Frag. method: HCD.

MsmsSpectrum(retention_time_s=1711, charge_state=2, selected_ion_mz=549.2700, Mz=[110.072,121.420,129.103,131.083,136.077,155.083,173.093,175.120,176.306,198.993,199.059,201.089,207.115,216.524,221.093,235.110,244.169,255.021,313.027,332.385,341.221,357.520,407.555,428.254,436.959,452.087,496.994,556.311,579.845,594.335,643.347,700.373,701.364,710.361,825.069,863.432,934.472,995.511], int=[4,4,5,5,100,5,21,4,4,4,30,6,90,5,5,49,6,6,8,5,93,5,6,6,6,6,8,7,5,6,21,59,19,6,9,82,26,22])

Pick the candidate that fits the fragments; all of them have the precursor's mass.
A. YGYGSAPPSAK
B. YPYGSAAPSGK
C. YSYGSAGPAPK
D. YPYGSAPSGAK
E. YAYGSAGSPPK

YAYGSAGSPPK, listed as E. Per candidate, the matched b and y ions number 2 for A, 1 for B, 2 for C, 1 for D and 9 for E.

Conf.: secure, 99%
Fragment matches: 136.077 [imm. Y] | 341.221 [y3] | 207.115 [a2] | 863.432 [y9] | 700.373 [y8] | 235.110 [b2] | 934.472 [y10] | 643.347 [y7] | 556.311 [y6] | 244.169 [y2] | 428.254 [y4] | 221.093 [internal YG] | 129.103 [y1-H2O]